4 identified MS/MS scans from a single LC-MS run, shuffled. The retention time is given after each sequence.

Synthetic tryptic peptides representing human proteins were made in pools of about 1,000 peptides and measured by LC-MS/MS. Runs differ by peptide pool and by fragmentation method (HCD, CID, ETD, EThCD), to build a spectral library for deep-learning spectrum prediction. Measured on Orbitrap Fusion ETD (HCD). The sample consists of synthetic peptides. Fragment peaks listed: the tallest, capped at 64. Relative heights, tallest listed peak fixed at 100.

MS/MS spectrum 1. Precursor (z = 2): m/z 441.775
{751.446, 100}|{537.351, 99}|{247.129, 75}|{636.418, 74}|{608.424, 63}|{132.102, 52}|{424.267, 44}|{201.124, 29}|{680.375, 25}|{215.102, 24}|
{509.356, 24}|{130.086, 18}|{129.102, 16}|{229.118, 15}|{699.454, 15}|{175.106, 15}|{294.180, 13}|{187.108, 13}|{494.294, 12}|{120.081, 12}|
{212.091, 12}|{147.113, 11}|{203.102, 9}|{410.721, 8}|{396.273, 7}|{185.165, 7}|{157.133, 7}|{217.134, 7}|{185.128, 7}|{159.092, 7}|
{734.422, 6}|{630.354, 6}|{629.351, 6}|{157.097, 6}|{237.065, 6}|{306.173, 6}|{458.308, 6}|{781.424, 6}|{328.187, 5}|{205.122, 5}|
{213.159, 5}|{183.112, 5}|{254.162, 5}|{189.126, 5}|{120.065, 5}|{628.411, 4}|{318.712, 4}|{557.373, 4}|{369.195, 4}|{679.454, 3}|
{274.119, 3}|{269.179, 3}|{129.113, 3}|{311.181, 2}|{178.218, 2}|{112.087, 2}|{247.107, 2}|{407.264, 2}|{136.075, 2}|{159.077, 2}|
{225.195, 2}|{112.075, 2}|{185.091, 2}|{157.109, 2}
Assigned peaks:
imm R-NH3 112.087
a_1 129.113
y_1 132.102
IV-CO internal 185.165
VD-CO internal 187.108
IV internal 213.159
VD internal 215.102
y_2-H2O 229.118
y_2 247.129
b_2 254.162
b_5(2+) 269.179
b_3 311.181
b_6(2+) 318.712
y_3-H2O 328.187
a_4 396.273
b_4 424.267
a_5 509.356
b_5 537.351
a_6 608.424
b_6 636.418
b_7-NH3 734.422
b_7 751.446
Possible sequences:
1) RPGIIVDL - 99%
Retention time: 41.7 min

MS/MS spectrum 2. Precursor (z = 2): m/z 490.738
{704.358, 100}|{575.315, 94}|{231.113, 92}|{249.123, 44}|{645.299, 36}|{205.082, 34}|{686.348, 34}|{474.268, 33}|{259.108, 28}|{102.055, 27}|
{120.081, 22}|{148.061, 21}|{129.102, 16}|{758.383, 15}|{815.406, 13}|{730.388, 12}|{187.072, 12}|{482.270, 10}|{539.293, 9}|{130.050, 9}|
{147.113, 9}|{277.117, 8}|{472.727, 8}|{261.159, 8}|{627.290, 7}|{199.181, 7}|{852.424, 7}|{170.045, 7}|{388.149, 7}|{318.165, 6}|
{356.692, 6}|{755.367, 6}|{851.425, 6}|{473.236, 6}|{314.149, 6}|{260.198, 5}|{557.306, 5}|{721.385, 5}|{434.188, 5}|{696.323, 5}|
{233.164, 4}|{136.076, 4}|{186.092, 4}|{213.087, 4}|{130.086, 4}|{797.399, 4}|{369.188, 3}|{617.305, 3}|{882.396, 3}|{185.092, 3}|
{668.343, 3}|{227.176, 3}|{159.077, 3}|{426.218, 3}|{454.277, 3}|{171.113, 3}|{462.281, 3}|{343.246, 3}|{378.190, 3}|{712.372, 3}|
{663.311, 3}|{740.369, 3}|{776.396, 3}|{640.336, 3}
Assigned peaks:
a_1 102.055
imm F 120.081
y_1-H2O 130.050
y_1 148.061
IG internal 171.113
y_2-H2O 187.072
y_2 205.082
a_2 249.123
b_2-H2O 259.108
b_2 277.117
y_3 318.165
b_3-H2O 388.149
y_7(2+) 426.218
y_4 474.268
y_5-H2O 557.306
y_5 575.315
b_5-H2O 645.299
b_5 663.311
y_6-H2O 686.348
y_6 704.358
b_6-H2O 758.383
b_6 776.396
b_7-H2O 815.406
y_7 851.425
Possible sequences:
1) EFETRIGE - 99%
Retention time: 26.0 min

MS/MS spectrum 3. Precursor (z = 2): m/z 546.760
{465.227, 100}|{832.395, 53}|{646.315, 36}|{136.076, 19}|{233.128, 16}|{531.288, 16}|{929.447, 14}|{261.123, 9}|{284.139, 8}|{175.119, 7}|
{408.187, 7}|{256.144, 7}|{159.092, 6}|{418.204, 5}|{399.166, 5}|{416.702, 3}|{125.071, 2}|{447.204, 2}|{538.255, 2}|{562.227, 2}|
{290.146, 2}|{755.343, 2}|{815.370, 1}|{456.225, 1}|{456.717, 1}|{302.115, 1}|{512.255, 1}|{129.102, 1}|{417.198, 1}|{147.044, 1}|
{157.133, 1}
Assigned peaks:
imm Y 136.076
imm W 159.092
y_1 175.119
a_2 233.128
PW-CO internal 256.144
b_2 261.123
PW internal 284.139
y_2 290.146
WD internal 302.115
PWD internal 399.166
y_6-NH3(2+) 408.187
y_6(2+) 416.702
y_6(2+) 13C 417.198
y_3 418.204
b_3 447.204
y_7-H2O(2+) 456.225
y_7-NH3(2+) 456.717
y_7(2+) 465.227
PWDL internal 512.255
y_4 531.288
b_4 562.227
y_5 646.315
PWDLQD internal 755.343
y_6-NH3 815.370
y_6 832.395
y_7 929.447
Possible sequences:
1) YPWDLQDR - 99%
Retention time: 36.5 min

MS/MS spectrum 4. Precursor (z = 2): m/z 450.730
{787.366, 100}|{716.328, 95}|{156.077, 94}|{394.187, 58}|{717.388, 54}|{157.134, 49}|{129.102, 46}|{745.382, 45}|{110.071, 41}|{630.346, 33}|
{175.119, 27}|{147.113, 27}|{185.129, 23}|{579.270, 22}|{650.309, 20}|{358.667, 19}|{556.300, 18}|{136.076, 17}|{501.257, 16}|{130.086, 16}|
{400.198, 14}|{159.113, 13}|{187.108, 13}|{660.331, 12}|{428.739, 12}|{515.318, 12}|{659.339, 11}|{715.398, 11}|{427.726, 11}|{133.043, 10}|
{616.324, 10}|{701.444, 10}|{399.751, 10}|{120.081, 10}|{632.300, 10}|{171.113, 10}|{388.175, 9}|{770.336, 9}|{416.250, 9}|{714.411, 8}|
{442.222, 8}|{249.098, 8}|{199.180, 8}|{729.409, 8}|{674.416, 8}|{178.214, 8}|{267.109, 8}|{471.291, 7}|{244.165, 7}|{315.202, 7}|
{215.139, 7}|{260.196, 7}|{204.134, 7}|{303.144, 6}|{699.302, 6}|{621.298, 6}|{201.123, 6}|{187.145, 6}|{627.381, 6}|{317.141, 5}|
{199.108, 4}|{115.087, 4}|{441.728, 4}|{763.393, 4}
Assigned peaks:
imm H 110.071
imm F 120.081
imm C(cam) 133.043
y_1 156.077
a_2 157.134
b_2 185.129
y_2 303.144
C[Carbamidomethyl]R internal 317.141
y_5(2+) 358.667
AC[Carbamidomethyl]R internal 388.175
y_6(2+) 394.187
y_3 400.198
prec-H2O(2+) 441.728
b_4 501.257
y_4 556.300
y_5-NH3 699.302
y_5 716.328
a_6 717.388
b_6 745.382
y_6-NH3 770.336
y_6 787.366
Possible sequences:
1) LAC[Carbamidomethyl]RPFH - 99%
Retention time: 17.5 min